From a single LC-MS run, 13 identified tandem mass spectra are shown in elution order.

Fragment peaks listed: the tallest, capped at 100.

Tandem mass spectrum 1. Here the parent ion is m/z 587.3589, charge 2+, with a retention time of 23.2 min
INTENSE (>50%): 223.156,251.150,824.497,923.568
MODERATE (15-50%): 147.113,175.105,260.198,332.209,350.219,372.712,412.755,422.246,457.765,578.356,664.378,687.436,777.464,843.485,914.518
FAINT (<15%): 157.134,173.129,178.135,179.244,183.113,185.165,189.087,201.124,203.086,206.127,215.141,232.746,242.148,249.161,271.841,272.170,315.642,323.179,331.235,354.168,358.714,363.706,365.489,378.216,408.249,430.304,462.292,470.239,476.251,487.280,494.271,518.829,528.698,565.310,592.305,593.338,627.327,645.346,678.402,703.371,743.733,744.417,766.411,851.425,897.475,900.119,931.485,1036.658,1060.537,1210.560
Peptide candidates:
#1 HLVHGTVVAIK - firm
Elemental formula: C54H92N16O13
Precursor mass error: +0.2 ppm
Backbone bonds with an ion: 9 of 10
Ion assignments: b2 at 251.150, y9 at 923.568, y8 at 824.497, a2 at 223.156, b9++ at 457.765, b9 at 914.518, b8++ at 422.246, b3-H2O at 332.209, y7 at 687.436, b3 at 350.219, b7++ at 372.712, y1 at 147.113, y2 at 260.198, b8 at 843.485, precursor-H2O++ at 578.356, y8++ at 412.755, y10++ at 518.829, y3 at 331.235, b6++ at 323.179, b7 at 744.417, b7-H2O++ at 363.706, b4 at 487.280, y10 at 1036.658, y4 at 430.304, int TV-CO at 173.129, b6 at 645.346, y9++ at 462.292, int TV-H2O at 183.113, int TV at 201.124

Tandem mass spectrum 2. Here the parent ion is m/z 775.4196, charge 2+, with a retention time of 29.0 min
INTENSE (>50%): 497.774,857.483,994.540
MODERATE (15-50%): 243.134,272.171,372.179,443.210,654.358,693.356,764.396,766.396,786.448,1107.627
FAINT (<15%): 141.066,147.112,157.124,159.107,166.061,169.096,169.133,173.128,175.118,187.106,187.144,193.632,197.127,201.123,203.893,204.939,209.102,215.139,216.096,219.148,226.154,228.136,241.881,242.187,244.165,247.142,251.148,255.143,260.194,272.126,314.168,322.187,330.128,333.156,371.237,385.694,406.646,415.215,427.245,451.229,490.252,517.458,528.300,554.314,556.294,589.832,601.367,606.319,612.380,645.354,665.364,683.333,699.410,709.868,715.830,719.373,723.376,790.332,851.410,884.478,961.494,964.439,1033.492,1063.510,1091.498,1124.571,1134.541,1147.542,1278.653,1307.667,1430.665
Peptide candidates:
#1 IEEALHASSLQVPR - firm
Elemental formula: C67H112N20O22
Precursor mass error: -0.9 ppm
Backbone bonds with an ion: 11 of 13
Ion assignments: y9 at 994.540, y8 at 857.483, y9++ at 497.774, y7 at 786.448, y12++ at 654.358, b4 at 443.210, b6 at 693.356, b2 at 243.134, y10 at 1107.627, b7 at 764.396, y2 at 272.171, b3 at 372.179, a2 at 215.139, b8 at 851.410, y10++ at 554.314, y6 at 699.410, b5 at 556.294, y11++ at 589.832, b12 at 1278.653, a6 at 665.364, y12-H2O++ at 645.354, y13-H2O++ at 709.868, y1 at 175.118, int EEA at 330.128, y3 at 371.237, y5 at 612.380, int VP-CO at 169.133, y2-NH3 at 255.143, int EALH at 451.229, int HA at 209.102, int LH at 251.148, int ALH at 322.187, a5 at 528.300, int SL at 201.123, a4 at 415.215, int VP at 197.127, int SL-CO at 173.128, int EAL at 314.168, int QV at 228.136

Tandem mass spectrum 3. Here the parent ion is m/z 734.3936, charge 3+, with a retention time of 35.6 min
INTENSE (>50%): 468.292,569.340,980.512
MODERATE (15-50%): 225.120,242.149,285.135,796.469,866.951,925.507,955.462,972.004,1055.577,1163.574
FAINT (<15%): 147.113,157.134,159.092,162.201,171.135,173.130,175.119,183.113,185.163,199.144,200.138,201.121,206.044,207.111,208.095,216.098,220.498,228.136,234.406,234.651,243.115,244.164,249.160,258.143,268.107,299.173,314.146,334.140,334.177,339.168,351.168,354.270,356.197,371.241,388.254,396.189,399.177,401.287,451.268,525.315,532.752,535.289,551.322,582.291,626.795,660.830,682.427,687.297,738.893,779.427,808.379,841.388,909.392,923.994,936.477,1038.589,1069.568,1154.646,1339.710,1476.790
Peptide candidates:
#1 LQNLAGQHSDVLENLTPPVR - firm
Elemental formula: C95H157N29O31
Precursor mass error: -0.5 ppm
Backbone bonds with an ion: 14 of 19
Ion assignments: y4 at 468.292, y18++ at 980.512, y5 at 569.340, y7 at 796.469, b2 at 242.149, y8 at 925.507, y16++ at 866.951, b11 at 1163.574, y18-NH3++ at 972.004, b2-NH3 at 225.120, b3 at 356.197, y1 at 175.119, y7-NH3 at 779.427, y6 at 682.427, y9 at 1038.589, int NL-CO at 200.138, y12 at 1339.710, b4-H2O at 451.268, int NL at 228.136, b11++ at 582.291, y4++ at 234.651, y3 at 371.241, y5-H2O at 551.322, y13++ at 738.893, b10++ at 532.752, b3-NH3 at 339.168, int NLA at 299.173, y13 at 1476.790

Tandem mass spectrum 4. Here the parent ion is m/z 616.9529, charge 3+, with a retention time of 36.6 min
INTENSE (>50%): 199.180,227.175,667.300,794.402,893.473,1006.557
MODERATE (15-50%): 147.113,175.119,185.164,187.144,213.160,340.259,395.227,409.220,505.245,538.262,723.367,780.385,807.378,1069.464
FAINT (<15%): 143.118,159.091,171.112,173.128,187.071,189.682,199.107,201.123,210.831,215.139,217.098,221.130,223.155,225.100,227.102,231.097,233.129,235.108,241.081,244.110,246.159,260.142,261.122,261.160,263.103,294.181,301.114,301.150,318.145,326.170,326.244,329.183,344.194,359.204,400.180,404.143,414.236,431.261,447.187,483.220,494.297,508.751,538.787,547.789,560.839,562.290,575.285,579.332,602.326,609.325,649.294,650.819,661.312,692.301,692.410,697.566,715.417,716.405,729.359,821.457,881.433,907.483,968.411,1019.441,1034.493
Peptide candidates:
#1 FDMKPYGETIEEYAR - firm
Elemental formula: C83H121N19O27S
Precursor mass error: -1.7 ppm
Backbone bonds with an ion: 8 of 14
Ion assignments: y5 at 667.300, y4 at 538.262, y6 at 780.385, y1 at 175.119, y3 at 409.220, b9 at 1069.464, b2 at 263.103, y2 at 246.159, a2 at 235.108, y7 at 881.433, y5-H2O at 649.294, int PYGE at 447.187, b8 at 968.411, int PYG at 318.145, y4-NH3++ at 261.122
Another precursor seems to contribute: LLIVANDVTFK, charge 2, m/z 616.86; its peaks: y1 at 147.113, b2 at 227.175, y2 at 294.181, b3 at 340.259, y3 at 395.227, y4 at 494.297, y5 at 609.325, y6 at 723.367, y7 at 794.402, y8 at 893.473, y9 at 1006.557

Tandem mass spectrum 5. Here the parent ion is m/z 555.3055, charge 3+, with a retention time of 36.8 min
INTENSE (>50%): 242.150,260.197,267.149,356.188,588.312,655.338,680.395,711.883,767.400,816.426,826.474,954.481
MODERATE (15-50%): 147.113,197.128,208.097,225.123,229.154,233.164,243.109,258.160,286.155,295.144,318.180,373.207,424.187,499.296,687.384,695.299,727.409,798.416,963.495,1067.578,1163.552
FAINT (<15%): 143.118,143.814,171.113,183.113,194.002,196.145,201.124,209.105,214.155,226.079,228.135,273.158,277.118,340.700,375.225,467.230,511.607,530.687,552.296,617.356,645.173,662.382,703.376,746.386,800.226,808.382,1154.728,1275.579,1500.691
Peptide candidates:
#1 LQINQIHAEIEDLK - firm
Elemental formula: C73H122N20O24
Precursor mass error: +0.4 ppm
Backbone bonds with an ion: 9 of 13
Ion assignments: y12++ at 711.883, y8 at 954.481, y13-NH3++ at 767.400, y2 at 260.197, b2 at 242.150, y11++ at 655.338, y1 at 147.113, b2-NH3 at 225.123, y9 at 1067.578, y5 at 617.356, y6 at 746.386, a2 at 214.155, y12-NH3++ at 703.376, y3 at 375.225
Another precursor seems to contribute: FFEVPTGWK, charge 2, m/z 555.78; its peaks: b2 at 295.144, b3 at 424.187, y5 at 588.312, y6 at 687.384, y7 at 816.426, y8 at 963.495

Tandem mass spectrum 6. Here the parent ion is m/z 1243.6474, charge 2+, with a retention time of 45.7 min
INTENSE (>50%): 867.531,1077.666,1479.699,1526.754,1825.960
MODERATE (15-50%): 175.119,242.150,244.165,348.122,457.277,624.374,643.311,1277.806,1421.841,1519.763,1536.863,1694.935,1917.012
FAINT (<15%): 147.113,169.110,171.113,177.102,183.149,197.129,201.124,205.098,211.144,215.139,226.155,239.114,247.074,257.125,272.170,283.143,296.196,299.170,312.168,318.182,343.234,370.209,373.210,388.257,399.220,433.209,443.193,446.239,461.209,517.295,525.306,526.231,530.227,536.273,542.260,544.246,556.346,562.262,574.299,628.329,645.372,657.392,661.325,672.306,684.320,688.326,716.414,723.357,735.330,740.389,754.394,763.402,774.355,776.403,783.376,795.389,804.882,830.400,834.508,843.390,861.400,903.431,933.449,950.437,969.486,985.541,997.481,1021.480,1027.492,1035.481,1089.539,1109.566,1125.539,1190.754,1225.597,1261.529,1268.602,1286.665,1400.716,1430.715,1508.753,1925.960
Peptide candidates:
#1 TMDLTVMSADGSSLPIPLTVNVPK - firm
Elemental formula: C108H184N26O36S2
Precursor mass error: -0.2 ppm
Backbone bonds with an ion: 16 of 23
Ion assignments: y10 at 1077.666, y8 at 867.531, y18 at 1825.960, y17 at 1694.935, y15 at 1536.863, y2 at 244.165, b6-H2O at 643.311, int PLTVNV at 624.374, y14 at 1421.841, y4 at 457.277, b3 at 348.122, b5-H2O at 544.246, y6 at 657.392, b7-H2O at 774.355, b6 at 661.325, y11 at 1190.754, a2 at 205.098, int TV at 201.124, y1 at 147.113, y5 at 556.346, int LP at 211.144, b5 at 562.262, y2-H2O at 226.155, int VP at 197.129, int LT at 215.139, int PLTVN at 525.306, b9 at 950.437, int LP-CO at 183.149, b4-H2O at 443.193, a4 at 433.209, int MD at 247.074, b4 at 461.209, y3 at 343.234

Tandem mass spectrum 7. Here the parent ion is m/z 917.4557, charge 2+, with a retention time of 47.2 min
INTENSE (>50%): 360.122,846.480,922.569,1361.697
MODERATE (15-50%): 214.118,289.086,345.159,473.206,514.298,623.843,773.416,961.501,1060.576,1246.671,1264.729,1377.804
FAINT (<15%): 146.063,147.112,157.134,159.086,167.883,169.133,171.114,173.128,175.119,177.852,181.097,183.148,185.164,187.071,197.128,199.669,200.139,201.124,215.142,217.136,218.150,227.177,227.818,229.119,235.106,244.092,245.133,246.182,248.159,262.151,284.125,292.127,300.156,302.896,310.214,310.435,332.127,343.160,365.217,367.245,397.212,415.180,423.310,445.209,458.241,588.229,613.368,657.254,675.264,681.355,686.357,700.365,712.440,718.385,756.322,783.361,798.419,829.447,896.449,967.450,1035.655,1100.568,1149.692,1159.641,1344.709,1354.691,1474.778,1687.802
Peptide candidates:
#1 (+42.01)-MDAIDSVVDPLRDFAK - firm
Elemental formula: C80H128N20O27S
Precursor mass error: -0.5 ppm
Backbone bonds with an ion: 11 of 15
Ion assignments: y7 at 846.480, b3 at 360.122, y12 at 1361.697, b4 at 473.206, b2 at 289.086, y9 at 1060.576, y8 at 961.501, y11 at 1246.671, y11++ at 623.843, y14++ at 773.416, b15 at 1687.802, a3 at 332.127, b7-H2O at 756.322, y10 at 1159.641, b6-H2O at 657.254, b6 at 675.264, y1 at 147.112, y12++ at 681.355, y2-NH3 at 201.124, y2 at 218.150, y13 at 1474.778, b5 at 588.229, y3 at 365.217, int DAID at 415.180, int DAI at 300.156, y2-H2O at 200.139, a4 at 445.209, y7-NH3 at 829.447, int ID at 229.119, int PLR at 367.245, a1 at 146.063, int DA at 187.071
Another precursor seems to contribute: VNMILDNLPLVVPIER, charge 2, m/z 918.03; its peaks: y1 at 175.119, b2 at 214.118, b3 at 345.159, b4 at 458.241, y4 at 514.298, y5 at 613.368, b6 at 686.357, y8 at 922.569, y9 at 1035.655, y10 at 1149.692, y11 at 1264.729, y12 at 1377.804

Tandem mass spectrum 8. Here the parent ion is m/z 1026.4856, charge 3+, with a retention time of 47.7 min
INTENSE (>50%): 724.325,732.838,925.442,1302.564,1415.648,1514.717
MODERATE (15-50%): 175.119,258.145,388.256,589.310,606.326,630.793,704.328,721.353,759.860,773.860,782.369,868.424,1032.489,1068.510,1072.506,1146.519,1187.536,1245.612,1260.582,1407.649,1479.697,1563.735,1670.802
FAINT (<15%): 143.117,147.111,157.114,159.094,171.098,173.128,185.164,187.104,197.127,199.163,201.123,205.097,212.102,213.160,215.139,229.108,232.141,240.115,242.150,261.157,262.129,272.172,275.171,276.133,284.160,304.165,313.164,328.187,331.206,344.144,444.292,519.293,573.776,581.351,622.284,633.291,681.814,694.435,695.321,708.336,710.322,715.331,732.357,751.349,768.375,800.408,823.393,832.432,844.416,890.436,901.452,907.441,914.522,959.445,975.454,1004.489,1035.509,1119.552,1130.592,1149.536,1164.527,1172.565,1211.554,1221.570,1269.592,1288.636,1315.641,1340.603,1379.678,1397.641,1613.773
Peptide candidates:
#1 STIMRPNTMNNFGVVLDDFGFDSMLQK - firm
Elemental formula: C134H209N35O42S3
Precursor mass error: -3.5 ppm
Backbone bonds with an ion: 21 of 26
Ion assignments: y12 at 1415.648, y11 at 1302.564, b13++ at 732.838, y13 at 1514.717, y8 at 925.442, b13-NH3++ at 724.325, b14 at 1563.735, y9 at 1072.506, y10 at 1187.536, b11 at 1260.582, b12++ at 704.328, b14++ at 782.369, b5 at 589.310, b11++ at 630.793, y15 at 1670.802, b9 at 1032.489, b12 at 1407.649, y5 at 606.326, y6 at 721.353, y7 at 868.424, b14-NH3++ at 773.860, y3 at 388.256, y2-NH3 at 258.145, y14 at 1613.773, int LQ at 242.150, y1 at 147.111, int VL at 213.160, y2 at 275.171, b7 at 800.408, b12-H2O++ at 695.321, b8 at 901.452, b3-H2O at 284.160, int VL-CO at 185.164, y12++ at 708.336, b11-NH3++ at 622.284, y8-H2O at 907.441, y12-H2O at 1397.641, y4 at 519.293, int PN at 212.102, b15-NH3++ at 823.393, b10++ at 573.776, int TI-H2O at 197.127, int FG at 205.097, int LDD at 344.144, int VLD at 328.187, int FGV at 304.165, int TI at 215.139

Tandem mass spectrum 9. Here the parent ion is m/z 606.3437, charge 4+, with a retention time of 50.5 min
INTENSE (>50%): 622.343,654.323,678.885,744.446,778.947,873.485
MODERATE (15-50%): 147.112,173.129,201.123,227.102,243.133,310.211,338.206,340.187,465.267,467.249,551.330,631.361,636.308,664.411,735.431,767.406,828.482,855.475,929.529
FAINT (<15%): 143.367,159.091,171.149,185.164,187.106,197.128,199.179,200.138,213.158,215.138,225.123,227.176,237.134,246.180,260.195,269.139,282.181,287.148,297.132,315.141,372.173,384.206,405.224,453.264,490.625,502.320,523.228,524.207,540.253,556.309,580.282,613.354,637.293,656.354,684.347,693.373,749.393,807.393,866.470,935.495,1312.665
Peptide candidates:
#1 QWPELIVSLLSNIHQLPAHVK - firm
Elemental formula: C113H180N30O29
Precursor mass error: -3.1 ppm
Backbone bonds with an ion: 12 of 20
From protein: Importin subunit beta-1 (KPNB1, Q9FJD4)
Ion assignments: y12++ at 678.885, y14++ at 778.947, y11++ at 622.343, b5 at 654.323, b6 at 767.406, y15++ at 828.482, y5 at 551.330, y13++ at 735.431, int EL at 243.133, y8 at 929.529, int PEL at 340.187, int SL-CO at 173.129, b5-H2O at 636.308, int PE at 227.102, int SL at 201.123, y8++ at 465.267, y6 at 664.411, y1 at 147.112, b6-H2O at 749.393, int EL-CO at 215.138, b2 at 315.141, y2 at 246.180, a2 at 287.148, b4-H2O at 523.228, b5-NH3 at 637.293, b7 at 866.470, a3 at 384.206, int EL-H2O at 225.123, int LPA at 282.181, b8-H2O at 935.495, b2-H2O at 297.132, int LI-CO at 199.179, int PAHV at 405.224, b4-NH3 at 524.207, immonium W at 159.091, int LI at 227.176, y13+++ at 490.625, int IV-CO at 185.164, int IV at 213.158, int HV at 237.134, int VS at 187.106

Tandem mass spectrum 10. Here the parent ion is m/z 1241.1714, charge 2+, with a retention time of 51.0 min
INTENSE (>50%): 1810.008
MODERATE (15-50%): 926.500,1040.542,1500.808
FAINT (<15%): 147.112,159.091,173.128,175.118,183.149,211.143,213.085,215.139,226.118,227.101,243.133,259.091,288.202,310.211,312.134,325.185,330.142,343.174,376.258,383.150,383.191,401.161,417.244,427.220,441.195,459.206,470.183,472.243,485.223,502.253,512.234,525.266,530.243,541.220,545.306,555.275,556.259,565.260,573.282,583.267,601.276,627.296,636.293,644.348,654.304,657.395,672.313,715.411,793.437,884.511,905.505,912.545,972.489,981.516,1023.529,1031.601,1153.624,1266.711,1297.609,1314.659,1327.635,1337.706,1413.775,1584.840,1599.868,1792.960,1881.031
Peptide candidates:
#1 SLEEAAAPLVSFLLNPNAVQELR - firm
Elemental formula: C111H181N29O35
Precursor mass error: +0.3 ppm
Backbone bonds with an ion: 16 of 22
From protein: Eukaryotic translation initiation factor 3 subunit E (TIF3E1, Q9C5Z3)
Ion assignments: y16 at 1810.008, y13 at 1500.808, y8 at 926.500, y9 at 1040.542, y17 at 1881.031, y10 at 1153.624, y12 at 1413.775, y14 at 1599.868, b6-H2O at 583.267, b7 at 672.313, y11 at 1266.711, b6 at 601.276, b7-H2O at 654.304, b5-H2O at 512.234, y1 at 175.118, b10 at 981.516, y4 at 545.306, y2 at 288.202, b5 at 530.243, int PL at 211.143, y16++ at 905.505, int PL-CO at 183.149, a2 at 173.128, int PLVSFL at 657.395, b4 at 459.206, b4-H2O at 441.195, int LNP at 325.185, int PLV at 310.211, int LE at 243.133, int EE at 259.091, y6 at 715.411, y9-NH3 at 1023.529, a6 at 573.282, y3 at 417.244, int LE-CO at 215.139

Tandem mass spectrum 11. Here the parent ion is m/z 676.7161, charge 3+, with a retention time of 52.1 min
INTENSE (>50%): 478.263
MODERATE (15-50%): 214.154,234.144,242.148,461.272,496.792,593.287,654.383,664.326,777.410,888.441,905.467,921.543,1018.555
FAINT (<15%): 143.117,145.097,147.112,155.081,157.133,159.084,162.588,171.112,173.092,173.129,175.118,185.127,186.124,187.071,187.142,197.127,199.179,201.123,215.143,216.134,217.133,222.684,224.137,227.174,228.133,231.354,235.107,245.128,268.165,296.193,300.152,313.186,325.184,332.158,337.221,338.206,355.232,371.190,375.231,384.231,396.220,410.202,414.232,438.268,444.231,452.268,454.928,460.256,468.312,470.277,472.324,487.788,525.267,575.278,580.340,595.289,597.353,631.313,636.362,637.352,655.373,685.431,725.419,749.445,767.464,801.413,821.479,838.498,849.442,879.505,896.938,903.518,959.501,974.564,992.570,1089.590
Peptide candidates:
#1 QILLEGLATALQLADPFSK - firm
Elemental formula: C93H154N22O28
Precursor mass error: -1.9 ppm
Backbone bonds with an ion: 16 of 18
Ion assignments: y4 at 478.263, y6 at 664.326, y7 at 777.410, y8 at 905.467, y9 at 1018.555, y8-NH3 at 888.441, y5 at 593.287, b2 at 242.148, y2 at 234.144, b6 at 654.383, b9-H2O at 921.543, a2 at 214.154, b10-H2O at 992.570, b7 at 767.464, b8 at 838.498, b3 at 355.232, b6-H2O at 636.362, b7-H2O at 749.445, y8-H2O++ at 444.231, b3-NH3 at 338.206, int LEG at 300.152, b5 at 597.353, int IL-CO at 199.179, int LA at 185.127, int PF-CO at 217.133, b6-NH3 at 637.352, y10 at 1089.590, int LA-CO at 157.133, int PFS at 332.158, int PF at 245.128, int AT-H2O at 155.081, b3-H2O at 337.221, y4-H2O at 460.256, int GL at 171.112, int IL at 227.174, int AT at 173.092, int ALQ at 313.186, b8-NH3 at 821.479, y2-H2O at 216.134, int TALQ at 414.232, y1 at 147.112, y5-H2O at 575.278, int EGLA at 371.190, b4 at 468.312, int AT-CO at 145.097, int FS at 235.107, int EG at 187.071, b2-H2O at 224.137, int GL-CO at 143.117

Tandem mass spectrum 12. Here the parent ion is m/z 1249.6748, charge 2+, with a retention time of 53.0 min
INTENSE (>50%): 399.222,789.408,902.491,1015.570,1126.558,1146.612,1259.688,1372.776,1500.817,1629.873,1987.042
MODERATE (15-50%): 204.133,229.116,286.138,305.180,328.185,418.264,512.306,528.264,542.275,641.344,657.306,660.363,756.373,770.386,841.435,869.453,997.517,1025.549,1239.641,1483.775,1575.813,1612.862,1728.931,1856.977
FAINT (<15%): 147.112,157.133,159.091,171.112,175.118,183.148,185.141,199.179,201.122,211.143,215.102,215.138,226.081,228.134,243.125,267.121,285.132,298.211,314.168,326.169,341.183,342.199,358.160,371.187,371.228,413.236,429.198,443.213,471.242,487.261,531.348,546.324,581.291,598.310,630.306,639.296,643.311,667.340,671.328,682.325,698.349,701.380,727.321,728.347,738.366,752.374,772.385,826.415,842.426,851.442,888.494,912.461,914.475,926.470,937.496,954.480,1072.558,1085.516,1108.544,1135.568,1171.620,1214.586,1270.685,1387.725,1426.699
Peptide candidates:
#1 IDVAIEEVQELIMLLENQITGK - firm
Elemental formula: C110H188N26O37S
Precursor mass error: +0.0 ppm
Backbone bonds with an ion: 20 of 21
Ion assignments: y10 at 1146.612, y14 at 1629.873, y11 at 1259.688, b10 at 1126.558, y8 at 902.491, y9 at 1015.570, y12 at 1372.776, y7 at 789.408, y17 at 1987.042, b4 at 399.222, b11 at 1239.641, y15 at 1728.931, b7 at 770.386, y6 at 660.363, y3 at 305.180, y14-NH3 at 1612.862, b3 at 328.185, b8 at 869.453, b6 at 641.344, b2 at 229.116, b5 at 512.306, b9 at 997.517, y4 at 418.264, int DVA at 286.138, b13 at 1483.775, y2 at 204.133, y5 at 546.324, int EEV at 358.160, int VAIE at 413.236, int IEEV at 471.242, a2 at 201.122, b7-H2O at 752.374, int AIE at 314.168, y7-NH3 at 772.385, y1 at 147.112, a4 at 371.228, int IT at 215.138, int AIEE at 443.213, b8-H2O at 851.442, b10-H2O at 1108.544, int DV at 215.102, int VA at 171.112, int VQ at 228.134

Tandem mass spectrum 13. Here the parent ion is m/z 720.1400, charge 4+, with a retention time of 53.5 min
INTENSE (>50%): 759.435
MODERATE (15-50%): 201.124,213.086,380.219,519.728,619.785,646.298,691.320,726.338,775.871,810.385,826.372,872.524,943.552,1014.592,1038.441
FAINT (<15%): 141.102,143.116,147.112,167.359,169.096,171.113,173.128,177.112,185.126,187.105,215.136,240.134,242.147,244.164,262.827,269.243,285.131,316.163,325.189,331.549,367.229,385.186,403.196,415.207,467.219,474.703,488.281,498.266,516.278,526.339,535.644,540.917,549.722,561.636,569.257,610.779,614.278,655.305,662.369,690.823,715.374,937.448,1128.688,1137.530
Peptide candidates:
#1 TDLHFPDPDVTAAAVSILAALPAFSLPK - firm
Elemental formula: C134H209N31O39
Precursor mass error: -0.5 ppm
Backbone bonds with an ion: 17 of 27
Ion assignments: y7 at 759.435, b14++ at 726.338, y10 at 1014.592, y9 at 943.552, y7++ at 380.219, b9 at 1038.441, b7 at 826.372, b15++ at 775.871, b11++ at 619.785, int VT at 201.124, y8 at 872.524, int PD at 213.086, b13++ M+1 at 691.320, b16-H2O++ at 810.385, b9++ at 519.728, b12-H2O++ at 646.298, b5 at 614.278, y2 at 244.164, b13++ at 690.823, b10++ at 569.257, b11-H2O++ at 610.779, int PA at 169.096, b10 at 1137.530, int LA at 185.126, b12++ at 655.305, int AAV at 242.147, y6 at 662.369, int PAFSL at 516.278, int PAFS at 403.196, int HF at 285.131, int PAF at 316.163, b4 at 467.219, int VT-CO at 173.128, y1 at 147.112, int VS at 187.105, int AV at 171.113, int AV-CO at 143.116, int PA-CO at 141.102

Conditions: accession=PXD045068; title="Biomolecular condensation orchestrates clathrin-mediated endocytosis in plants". Source organism: Arabidopsis thaliana. Conditions of this sample: strain: PSB-D; material: cell suspension culture. The protease here was trypsin. Source instrument: Q Exactive.